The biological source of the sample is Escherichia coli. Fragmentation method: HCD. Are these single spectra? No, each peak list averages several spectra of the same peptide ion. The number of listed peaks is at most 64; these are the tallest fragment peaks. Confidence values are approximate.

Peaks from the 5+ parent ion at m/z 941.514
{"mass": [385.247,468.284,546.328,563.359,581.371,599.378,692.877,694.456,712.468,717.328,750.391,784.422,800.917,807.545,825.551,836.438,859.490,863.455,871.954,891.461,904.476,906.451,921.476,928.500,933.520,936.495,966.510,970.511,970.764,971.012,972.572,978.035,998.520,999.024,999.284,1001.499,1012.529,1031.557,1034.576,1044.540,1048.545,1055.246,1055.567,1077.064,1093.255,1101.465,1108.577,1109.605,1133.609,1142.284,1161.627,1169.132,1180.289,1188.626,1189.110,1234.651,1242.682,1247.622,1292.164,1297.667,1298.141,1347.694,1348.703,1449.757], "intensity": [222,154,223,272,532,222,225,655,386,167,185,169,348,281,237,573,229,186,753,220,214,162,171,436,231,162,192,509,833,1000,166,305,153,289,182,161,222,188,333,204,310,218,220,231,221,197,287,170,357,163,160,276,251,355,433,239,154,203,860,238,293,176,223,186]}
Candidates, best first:
1) LSLALTLIPSGVNFDADENDPVKLLIVLAATDSTSHIEAISQLAK (90%)
Modified residues: none | Cleavages seen: 18 of 44
Assignments: 871.95 y17^2, 694.46 b7-H2O, 836.44 y16^2, 581.37 b6-H2O, 928.50 y18^2, 712.47 b7, 800.92 y15^2, 1034.58 y20^2, 978.04 y19^2, 807.55 b8-H2O, 1180.29 y33^3, 825.55 b8, 859.49 y8, 692.88 y13^2, 546.33 y5, 599.38 b6, 385.25 b4, 1093.26 y31^3, 863.46 y17-NH3^2, 750.39 y14^2, 972.57 y9, 1142.28 y32^3